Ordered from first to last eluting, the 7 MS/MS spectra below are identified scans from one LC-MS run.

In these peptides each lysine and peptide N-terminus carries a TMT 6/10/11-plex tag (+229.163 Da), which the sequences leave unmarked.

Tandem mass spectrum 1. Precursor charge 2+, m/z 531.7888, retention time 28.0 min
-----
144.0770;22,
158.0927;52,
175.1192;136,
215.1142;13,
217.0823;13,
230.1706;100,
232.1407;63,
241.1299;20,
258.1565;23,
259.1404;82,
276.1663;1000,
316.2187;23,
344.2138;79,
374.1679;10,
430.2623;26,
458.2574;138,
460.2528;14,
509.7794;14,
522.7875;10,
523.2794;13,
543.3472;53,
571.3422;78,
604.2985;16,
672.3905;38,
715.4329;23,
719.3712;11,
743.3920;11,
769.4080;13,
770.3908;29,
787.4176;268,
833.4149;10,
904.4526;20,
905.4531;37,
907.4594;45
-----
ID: NNITDTR, confident, 99%
Intensity explained: 88%
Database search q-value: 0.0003
Fragment matches:
158.09 → y1-17
175.12 → y1
217.08 → TD internal
230.17 → cleaved tag
258.16 → y2-18
259.14 → y2-17
276.17 → y2
316.22 → a1
344.21 → b1
374.17 → y3-17
430.26 → a2
458.26 → b2
522.79 → precursor-18^2
523.28 → precursor-17^2
543.35 → a3
571.34 → b3
672.39 → b4
719.37 → y6
769.41 → b5-18
770.39 → b5-17
787.42 → b5

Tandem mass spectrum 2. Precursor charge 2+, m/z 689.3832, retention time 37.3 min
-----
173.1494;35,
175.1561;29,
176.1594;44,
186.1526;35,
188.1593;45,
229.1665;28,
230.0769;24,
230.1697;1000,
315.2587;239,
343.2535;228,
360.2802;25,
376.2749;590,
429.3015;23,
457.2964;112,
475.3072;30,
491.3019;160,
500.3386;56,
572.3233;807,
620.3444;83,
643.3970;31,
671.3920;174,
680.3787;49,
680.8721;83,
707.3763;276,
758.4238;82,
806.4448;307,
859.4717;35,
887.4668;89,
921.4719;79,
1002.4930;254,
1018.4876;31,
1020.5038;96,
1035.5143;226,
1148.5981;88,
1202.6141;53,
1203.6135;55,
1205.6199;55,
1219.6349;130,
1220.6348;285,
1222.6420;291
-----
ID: INDVSEDK, confident, 99%
Intensity explained: 78%
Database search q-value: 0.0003
Fragment matches:
230.08 → ND internal
230.17 → cleaved tag
315.26 → a1
343.25 → b1
376.27 → y1
429.30 → a2
457.30 → b2
491.30 → y2
572.32 → b3
620.34 → y3
643.40 → a4
671.39 → b4
680.38 → precursor-18^2
680.87 → precursor-17^2
707.38 → y4
758.42 → b5
806.44 → y5
859.47 → a6
887.47 → b6
921.47 → y6
1002.49 → b7
1018.49 → y7-17
1035.51 → y7

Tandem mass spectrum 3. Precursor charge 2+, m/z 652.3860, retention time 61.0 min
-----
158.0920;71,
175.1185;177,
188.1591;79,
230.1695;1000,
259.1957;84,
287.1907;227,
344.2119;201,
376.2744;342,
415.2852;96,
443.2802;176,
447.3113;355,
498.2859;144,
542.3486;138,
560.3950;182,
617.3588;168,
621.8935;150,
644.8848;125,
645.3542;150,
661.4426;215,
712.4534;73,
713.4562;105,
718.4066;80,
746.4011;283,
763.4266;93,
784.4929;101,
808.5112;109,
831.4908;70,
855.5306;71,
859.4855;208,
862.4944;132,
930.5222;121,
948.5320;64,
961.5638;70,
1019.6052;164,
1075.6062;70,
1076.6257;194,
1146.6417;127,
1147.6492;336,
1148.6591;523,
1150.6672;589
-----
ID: NVVLGAAQFR, probable, 90%
Intensity explained: 25%
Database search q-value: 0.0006
Fragment matches:
158.09 → y1-17
175.12 → y1
230.17 → cleaved tag
344.21 → b1
415.29 → a2
443.28 → b2
542.35 → b3
712.45 → b5

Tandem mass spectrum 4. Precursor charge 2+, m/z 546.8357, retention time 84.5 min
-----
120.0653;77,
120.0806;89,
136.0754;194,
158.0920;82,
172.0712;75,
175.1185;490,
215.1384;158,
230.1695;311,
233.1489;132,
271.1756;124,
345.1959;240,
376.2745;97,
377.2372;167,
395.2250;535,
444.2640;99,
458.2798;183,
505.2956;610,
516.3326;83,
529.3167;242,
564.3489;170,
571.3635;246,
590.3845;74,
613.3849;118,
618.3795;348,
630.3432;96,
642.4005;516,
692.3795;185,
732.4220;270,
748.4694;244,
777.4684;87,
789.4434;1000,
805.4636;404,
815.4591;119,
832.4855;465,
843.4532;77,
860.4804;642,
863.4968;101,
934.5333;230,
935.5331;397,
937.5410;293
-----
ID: DLALYIR, confident, 99%
Intensity explained: 33%
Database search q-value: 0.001
Fragment matches:
136.08 → imm(Y)
158.09 → y1-17
175.12 → y1
230.17 → cleaved tag
271.18 → y2-17
345.20 → b1
458.28 → b2
529.32 → b3
564.35 → y4
642.40 → b4
748.47 → y6
777.47 → a5
805.46 → b5

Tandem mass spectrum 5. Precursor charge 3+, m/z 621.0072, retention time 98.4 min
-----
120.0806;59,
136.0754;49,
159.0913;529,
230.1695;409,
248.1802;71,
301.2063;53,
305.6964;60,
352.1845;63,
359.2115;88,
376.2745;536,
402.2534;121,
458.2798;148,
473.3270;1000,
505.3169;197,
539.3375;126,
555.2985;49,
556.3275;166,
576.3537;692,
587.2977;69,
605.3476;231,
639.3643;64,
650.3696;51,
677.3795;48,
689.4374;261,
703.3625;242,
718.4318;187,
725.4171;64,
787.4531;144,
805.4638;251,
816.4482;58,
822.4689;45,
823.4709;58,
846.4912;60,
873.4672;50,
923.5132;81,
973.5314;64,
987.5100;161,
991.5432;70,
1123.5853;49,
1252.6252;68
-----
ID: EVFISWMEHPK, confident, 99%
Intensity explained: 56%
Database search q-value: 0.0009
Fragment matches:
120.08 → imm(F)
159.09 → imm(W)
230.17 → cleaved tag
305.70 → y3^2
359.21 → b1
376.27 → y1
458.28 → b2
473.33 → y2
605.35 → b3
718.43 → b4
787.45 → b5-18
805.46 → b5
973.53 → b6-18
991.54 → b6
Probable co-eluting peptide: ATPGM(+15.99)LGNWIAEK (3+, m/z 621.35): b2 402.25, y2 505.32, b4 556.33, y3 576.35, y4 689.44, b5 703.36, b6 816.45, b7 873.47, b8 987.51

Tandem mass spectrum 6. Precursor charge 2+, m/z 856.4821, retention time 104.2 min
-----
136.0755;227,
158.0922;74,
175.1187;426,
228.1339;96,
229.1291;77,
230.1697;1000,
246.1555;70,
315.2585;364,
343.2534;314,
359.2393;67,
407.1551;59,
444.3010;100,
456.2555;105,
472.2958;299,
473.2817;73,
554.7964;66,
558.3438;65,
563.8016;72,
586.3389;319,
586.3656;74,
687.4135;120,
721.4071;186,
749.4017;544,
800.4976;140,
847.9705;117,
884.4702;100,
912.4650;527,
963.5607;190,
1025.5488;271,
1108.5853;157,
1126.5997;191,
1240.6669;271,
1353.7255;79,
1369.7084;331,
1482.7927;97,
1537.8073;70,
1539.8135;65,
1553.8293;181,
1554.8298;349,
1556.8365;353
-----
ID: IENYYLTLNLAR, confident, 99%
Intensity explained: 85%
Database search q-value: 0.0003
Fragment matches:
136.08 → imm(Y)
158.09 → y1-17
175.12 → y1
228.13 → LN internal
229.13 → y2-17
230.17 → cleaved tag
246.16 → y2
315.26 → a1
343.25 → b1
359.24 → y3
407.16 → ENY internal
444.30 → a2
456.26 → y4-17
472.30 → b2
473.28 → y4
558.34 → a3
586.34 → b3
586.37 → y5
687.41 → y6
721.41 → a4
749.40 → b4
800.50 → y7
847.97 → precursor-17^2
884.47 → a5
912.47 → b5
963.56 → y8
1025.55 → b6
1108.59 → b7-18
1126.60 → b7
1240.67 → y10
1353.73 → b9
1369.71 → y11

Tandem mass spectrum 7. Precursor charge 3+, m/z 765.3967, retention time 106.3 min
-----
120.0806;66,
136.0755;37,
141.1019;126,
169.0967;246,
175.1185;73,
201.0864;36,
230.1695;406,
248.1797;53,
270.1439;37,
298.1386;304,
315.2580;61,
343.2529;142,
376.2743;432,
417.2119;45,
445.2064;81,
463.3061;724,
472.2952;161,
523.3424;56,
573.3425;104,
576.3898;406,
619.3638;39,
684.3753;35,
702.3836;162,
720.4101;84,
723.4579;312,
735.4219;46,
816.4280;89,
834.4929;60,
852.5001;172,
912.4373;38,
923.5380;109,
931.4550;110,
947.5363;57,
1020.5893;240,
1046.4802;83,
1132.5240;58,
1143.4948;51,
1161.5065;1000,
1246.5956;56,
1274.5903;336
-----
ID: LETENDDDLPAEFLSK, confident, 99%
Intensity explained: 91%
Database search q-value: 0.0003
Fragment matches:
120.08 → imm(F)
141.10 → PA-28 internal
169.10 → PA internal
201.09 → AE internal
230.17 → cleaved tag
298.14 → PAE internal
315.26 → a1
343.25 → b1
376.27 → y1
445.21 → PAEF internal
463.31 → y2
472.30 → b2
573.34 → b3
576.39 → y3
684.38 → b4-18
702.38 → b4
723.46 → y4
816.43 → b5
834.49 → y5-18
852.50 → y5
923.54 → y6
931.46 → b6
1020.59 → y7
1046.48 → b7
1143.49 → b8-18
1161.51 → b8
1246.60 → a9
1274.59 → b9

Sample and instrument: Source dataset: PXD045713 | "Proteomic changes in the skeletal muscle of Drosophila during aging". In terms of species, the sample is from Drosophila melanogaster. Recorded for this sample: run type: fraction series; strain: w1118; material: thorax (skeletal muscle), male; mixed conditions: age 1 week and 8 weeks; fraction: 4. The protein sample was treated with trypsin for digestion. Instrument used: Orbitrap Fusion. Fragmentation used: HCD.